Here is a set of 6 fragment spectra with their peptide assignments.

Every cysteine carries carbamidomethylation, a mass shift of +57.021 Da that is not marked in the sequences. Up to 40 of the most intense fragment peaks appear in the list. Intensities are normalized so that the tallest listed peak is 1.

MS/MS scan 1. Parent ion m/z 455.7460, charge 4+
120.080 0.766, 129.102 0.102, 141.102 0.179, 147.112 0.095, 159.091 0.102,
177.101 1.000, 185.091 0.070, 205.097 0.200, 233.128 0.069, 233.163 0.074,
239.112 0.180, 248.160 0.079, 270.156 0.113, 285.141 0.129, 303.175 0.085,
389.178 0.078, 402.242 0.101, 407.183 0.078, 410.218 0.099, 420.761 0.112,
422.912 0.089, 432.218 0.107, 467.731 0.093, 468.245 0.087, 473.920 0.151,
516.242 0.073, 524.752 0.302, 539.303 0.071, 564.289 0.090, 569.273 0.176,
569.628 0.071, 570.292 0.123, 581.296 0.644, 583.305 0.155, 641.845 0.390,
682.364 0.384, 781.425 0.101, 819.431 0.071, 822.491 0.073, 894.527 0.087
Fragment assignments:
- y2, 303.175
- y3, 432.218
- y4, 569.273
- y4++, 285.141
- y5, 682.364
- y6, 781.425
- y10++, 641.845
- y11+++, 473.920
- y13+++, 569.628
- internal-PYQ, 389.178
- imm(W), 159.091
Candidate: IWTHPYQLVLHEQR
Confidence: secure, 99%
Close rivals: none in contention
Precursor neutral mass: 1818.955 Da

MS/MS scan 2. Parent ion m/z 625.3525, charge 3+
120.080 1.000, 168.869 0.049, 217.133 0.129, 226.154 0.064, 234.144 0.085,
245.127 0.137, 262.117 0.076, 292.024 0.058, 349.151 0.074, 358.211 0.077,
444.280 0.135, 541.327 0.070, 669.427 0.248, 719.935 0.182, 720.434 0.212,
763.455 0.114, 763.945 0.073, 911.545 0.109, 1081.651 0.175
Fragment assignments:
- y2, 234.144
- y4, 444.280
- y6, 669.427
- y8, 911.545
- y10, 1081.651
- y10++, 541.327
- y13++, 719.935
- y14++, 763.455
- b3, 262.117
- b4, 349.151
- internal-PF-CO, 217.133
- internal-PK, 226.154
- internal-PF, 245.127
- internal-PFL, 358.211
- imm(F), 120.080
- y13++ 13C, 720.434
Candidate: GGFSSPFLGIELPKPLSK
Confidence: probable, 90%
Close rivals: none in contention
Precursor neutral mass: 1873.036 Da

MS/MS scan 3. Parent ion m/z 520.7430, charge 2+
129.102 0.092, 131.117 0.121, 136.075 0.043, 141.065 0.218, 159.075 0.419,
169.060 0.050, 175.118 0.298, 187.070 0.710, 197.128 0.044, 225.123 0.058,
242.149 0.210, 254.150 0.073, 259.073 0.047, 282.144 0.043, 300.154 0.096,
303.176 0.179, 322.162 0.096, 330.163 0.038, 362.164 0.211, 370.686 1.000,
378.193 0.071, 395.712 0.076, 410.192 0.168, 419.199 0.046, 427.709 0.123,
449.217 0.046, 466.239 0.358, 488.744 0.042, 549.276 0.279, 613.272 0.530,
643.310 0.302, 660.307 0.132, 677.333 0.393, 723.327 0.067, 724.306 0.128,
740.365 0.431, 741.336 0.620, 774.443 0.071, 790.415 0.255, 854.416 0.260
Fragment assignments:
- y1, 175.118
- y2, 303.176
- y3, 466.239
- y4, 613.272
- y5, 741.336
- y6, 854.416
- y6++, 427.709
- b2, 187.070
- b3, 300.154
- y4-CH4SO, 549.276
- y5-CH4SO, 677.333
- y5-NH3, 724.306
- y6-CH4SO, 790.415
- y6-CH4SO++, 395.712
- y6-NH3++, 419.199
- b2-H2O, 169.060
- b3-H2O, 282.144
- a2, 159.075
- p-CH4SO++, 488.744
- internal-LQ, 242.149
- imm(Y), 136.075
Candidate: GELQM[Oxidation]YQR
Confidence: secure, 99%
Close rivals: none in contention
Precursor neutral mass: 1039.471 Da

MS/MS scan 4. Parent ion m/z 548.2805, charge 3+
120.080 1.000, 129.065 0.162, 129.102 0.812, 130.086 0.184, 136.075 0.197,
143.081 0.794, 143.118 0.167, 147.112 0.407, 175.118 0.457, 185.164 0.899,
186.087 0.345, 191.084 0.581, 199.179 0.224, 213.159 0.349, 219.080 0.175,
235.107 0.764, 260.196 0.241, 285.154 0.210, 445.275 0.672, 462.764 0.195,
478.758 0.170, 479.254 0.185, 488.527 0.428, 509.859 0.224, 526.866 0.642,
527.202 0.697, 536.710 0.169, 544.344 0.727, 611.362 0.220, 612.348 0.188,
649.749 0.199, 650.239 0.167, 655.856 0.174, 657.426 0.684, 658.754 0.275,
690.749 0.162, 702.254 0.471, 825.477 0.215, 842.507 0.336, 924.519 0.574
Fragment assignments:
- y1, 147.112
- y2, 260.196
- y4, 445.275
- y5, 544.344
- y6, 657.426
- y8, 842.507
- b7, 702.254
- y1-NH3, 130.086
- y8-NH3, 825.477
- a2, 129.102
- internal-VGQ, 285.154
Candidate: VGDEEDGVGQLVANLK
Confidence: probable, 90%
Close rivals: none in contention
Precursor neutral mass: 1641.820 Da

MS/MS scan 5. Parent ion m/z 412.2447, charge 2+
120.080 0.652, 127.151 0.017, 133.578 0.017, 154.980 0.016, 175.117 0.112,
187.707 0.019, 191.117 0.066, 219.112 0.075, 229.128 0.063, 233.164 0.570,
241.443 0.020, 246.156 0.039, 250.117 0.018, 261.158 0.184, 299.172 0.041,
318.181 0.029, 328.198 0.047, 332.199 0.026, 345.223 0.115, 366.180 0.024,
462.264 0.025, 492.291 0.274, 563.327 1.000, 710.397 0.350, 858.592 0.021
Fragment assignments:
- y1, 175.117
- y2, 246.156
- y3, 345.223
- y4, 492.291
- y5, 563.327
- y6, 710.397
- b2, 261.158
- b3, 332.199
- y2-NH3, 229.128
- y3-NH3, 328.198
- a2, 233.164
- internal-FA-CO, 191.117
- internal-FA, 219.112
- internal-AFV, 318.181
- internal-FAF, 366.180
- imm(F), 120.080
Candidate: LFAFVAR
Confidence: secure, 99%
Close rivals: none in contention
Precursor neutral mass: 822.475 Da

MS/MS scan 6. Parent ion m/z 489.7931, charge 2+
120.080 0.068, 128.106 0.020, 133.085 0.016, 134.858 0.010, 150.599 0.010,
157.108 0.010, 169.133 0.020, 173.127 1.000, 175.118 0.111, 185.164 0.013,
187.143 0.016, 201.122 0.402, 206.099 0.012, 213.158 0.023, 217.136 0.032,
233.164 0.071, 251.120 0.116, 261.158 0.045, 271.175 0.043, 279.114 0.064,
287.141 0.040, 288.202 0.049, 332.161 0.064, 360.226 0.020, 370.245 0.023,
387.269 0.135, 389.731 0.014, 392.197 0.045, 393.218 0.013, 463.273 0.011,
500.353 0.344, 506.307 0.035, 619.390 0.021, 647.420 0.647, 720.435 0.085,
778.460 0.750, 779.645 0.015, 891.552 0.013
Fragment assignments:
- y1, 175.118
- y2, 288.202
- y3, 387.269
- y4, 500.353
- y5, 647.420
- y6, 778.460
- y6++, 389.731
- y7, 891.552
- b2, 201.122
- b3, 332.161
- y1-H2O, 157.108
- y2-NH3, 271.175
- y3-NH3, 370.245
- a2, 173.127
- internal-LV-CO, 185.164
- internal-LV, 213.158
- internal-FL-CO, 233.164
- internal-MF-CO, 251.120
- internal-FL, 261.158
- internal-MF, 279.114
- internal-FLV, 360.226
- internal-LMF, 392.197
- imm(F), 120.080
Candidate: SLMFLVLR
Confidence: secure, 99%
Close rivals: none in contention
Precursor neutral mass: 977.572 Da

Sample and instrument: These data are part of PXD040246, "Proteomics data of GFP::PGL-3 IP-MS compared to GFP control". The sample originates from Caenorhabditis elegans. Sample conditions: material: embryos; treatment: heat stress (26 °C); extract: GFP-Trap immunoprecipitation. The protein sample was treated with trypsin for digestion. MS instrument: Orbitrap Exploris 480 | fragmentation: HCD.